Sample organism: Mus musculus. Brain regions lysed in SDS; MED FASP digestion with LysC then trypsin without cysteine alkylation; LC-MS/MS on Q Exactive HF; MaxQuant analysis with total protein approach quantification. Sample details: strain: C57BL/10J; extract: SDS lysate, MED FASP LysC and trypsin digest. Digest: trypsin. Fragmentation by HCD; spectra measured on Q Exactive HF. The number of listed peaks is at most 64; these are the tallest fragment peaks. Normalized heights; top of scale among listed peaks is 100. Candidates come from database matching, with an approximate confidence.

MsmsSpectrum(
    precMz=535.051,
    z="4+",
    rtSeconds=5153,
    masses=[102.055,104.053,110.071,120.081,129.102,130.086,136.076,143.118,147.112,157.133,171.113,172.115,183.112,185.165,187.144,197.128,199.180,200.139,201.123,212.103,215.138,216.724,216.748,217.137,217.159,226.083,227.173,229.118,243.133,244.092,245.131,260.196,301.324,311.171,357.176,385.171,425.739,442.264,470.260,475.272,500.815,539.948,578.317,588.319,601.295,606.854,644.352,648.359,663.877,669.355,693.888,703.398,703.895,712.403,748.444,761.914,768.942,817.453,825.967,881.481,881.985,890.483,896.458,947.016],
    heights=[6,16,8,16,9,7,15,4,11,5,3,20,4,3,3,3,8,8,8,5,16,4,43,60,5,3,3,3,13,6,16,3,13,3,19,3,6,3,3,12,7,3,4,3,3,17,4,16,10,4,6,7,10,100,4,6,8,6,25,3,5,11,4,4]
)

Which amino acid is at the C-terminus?
The residue is lysine (K).

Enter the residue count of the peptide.
18 residues.

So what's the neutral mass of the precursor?
Using (m/z − 1.00728) × 4, the mass is 2136.175 Da.

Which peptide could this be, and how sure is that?
MILENIPNPDREVSRILK (confidence 99%)

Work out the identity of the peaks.
y(12)^2 at 712.403, a(2) at 217.137, y(14)^2 at 825.967, int. LEN at 357.176, y(10)^2 at 606.854, b(2) at 245.131, int. LE-CO at 215.138, immonium M at 104.053, int. LE at 243.133, y(12)^3 at 475.272, y(15)^2 at 890.483, y(1) at 147.112, y(11)^2 at 663.877, y(12)-NH3^2 at 703.895, y(1)-H2O at 129.102, int. EV-CO at 201.123, y(13)^2 at 768.942, int. IL-CO at 199.180, y(1)-NH3 at 130.086, y(8)^2 at 500.815, y(12)-H2O^2 at 703.398, int. EN at 244.092, y(14)-NH3^2 at 817.453, immonium E at 102.055, int. PN at 212.103, y(15)-NH3^2 at 881.985, y(16)^2 at 947.016, y(15)-H2O^2 at 881.481, b(5) at 601.295, int. ILEN at 470.260, int. EV at 229.118, int. IL at 227.173, int. EN-H2O at 226.083, y(2) at 260.196, y(3)^2 at 187.144

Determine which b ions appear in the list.
b2 and b5.